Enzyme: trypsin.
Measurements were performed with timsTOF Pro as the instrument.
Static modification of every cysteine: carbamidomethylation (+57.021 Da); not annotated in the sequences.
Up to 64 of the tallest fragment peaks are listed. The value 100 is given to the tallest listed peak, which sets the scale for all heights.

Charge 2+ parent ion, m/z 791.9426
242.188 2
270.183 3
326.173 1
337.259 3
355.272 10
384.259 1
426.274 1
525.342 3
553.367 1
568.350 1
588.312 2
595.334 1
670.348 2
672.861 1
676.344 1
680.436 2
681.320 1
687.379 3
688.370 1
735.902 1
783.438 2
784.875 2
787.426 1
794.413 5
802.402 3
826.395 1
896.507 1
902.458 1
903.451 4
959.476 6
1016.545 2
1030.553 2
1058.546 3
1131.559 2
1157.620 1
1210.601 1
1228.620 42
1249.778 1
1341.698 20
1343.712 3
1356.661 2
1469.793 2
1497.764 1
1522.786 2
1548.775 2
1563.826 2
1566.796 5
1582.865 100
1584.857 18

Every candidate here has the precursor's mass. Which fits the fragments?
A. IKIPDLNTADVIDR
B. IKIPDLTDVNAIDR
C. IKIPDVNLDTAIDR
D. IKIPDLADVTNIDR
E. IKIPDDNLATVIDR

Final answer: B, IKIPDLTDVNAIDR.

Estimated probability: 0.99
Labelled peaks: y(11) (1228.620); y(12) (1341.698); b(3) (355.272); y(8) (903.451); b(3)-H2O (337.259); y(7) (802.402); y(6) (687.379); p-NH3^2+ (783.438); y(13) (1469.793); b(6) (680.436); y(5) (588.312); y(6)-NH3 (670.348); b(2) (242.188); y(10) (1131.559); y(9) (1016.545); int IPD (326.173); b(8) (896.507); y(11)-H2O (1210.601)